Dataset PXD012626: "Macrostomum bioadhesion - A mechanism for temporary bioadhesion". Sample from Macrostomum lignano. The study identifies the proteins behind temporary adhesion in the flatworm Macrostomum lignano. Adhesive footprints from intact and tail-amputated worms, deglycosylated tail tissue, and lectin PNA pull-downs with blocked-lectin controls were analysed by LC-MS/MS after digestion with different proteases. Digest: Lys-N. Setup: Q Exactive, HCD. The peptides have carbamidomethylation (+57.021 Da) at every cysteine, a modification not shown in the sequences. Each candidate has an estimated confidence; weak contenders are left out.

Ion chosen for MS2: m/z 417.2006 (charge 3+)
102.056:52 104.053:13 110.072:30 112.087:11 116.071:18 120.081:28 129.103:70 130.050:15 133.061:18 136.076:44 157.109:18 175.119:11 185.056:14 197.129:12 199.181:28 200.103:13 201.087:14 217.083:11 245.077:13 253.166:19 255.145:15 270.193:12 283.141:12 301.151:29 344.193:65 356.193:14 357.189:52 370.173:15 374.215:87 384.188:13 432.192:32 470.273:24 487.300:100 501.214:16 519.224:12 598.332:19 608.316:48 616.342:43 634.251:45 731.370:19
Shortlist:
1. KGDMSDELRQA (prob. 99%)
Mods: none | Calculated monoisotopic mass: 1248.5769 Da | Precursor mass error: +2.5 ppm | Share of listed intensity explained: 56% | Cleavages seen: 6 of 10 | Termini: one end was not made by the enzyme
Labelled peaks:
102.056 52 immonium E
104.053 13 immonium M
110.072 30 ?
112.087 11 immonium R-NH3
116.071 18 ?
120.081 28 ?
129.103 70 ?
130.050 15 ?
133.061 18 ?
136.076 44 ?
157.109 18 ?
175.119 11 ?
185.056 14 ?
197.129 12 ?
199.181 28 ?
200.103 13 y_2-H2O
201.087 14 y_2-NH3
217.083 11 internal DE-CO
245.077 13 internal DE
253.166 19 ?
255.145 15 ?
270.193 12 internal LR
283.141 12 b_3-H2O
301.151 29 b_3
344.193 65 ?
356.193 14 ?
357.189 52 y_3-NH3
370.173 15 ?
374.215 87 y_3
384.188 13 ?
432.192 32 b_4
470.273 24 y_4-NH3
487.300 100 y_4
501.214 16 b_5-H2O
519.224 12 b_5
598.332 19 y_5-H2O
608.316 48 ?
616.342 43 y_5
634.251 45 b_6
731.370 19 y_6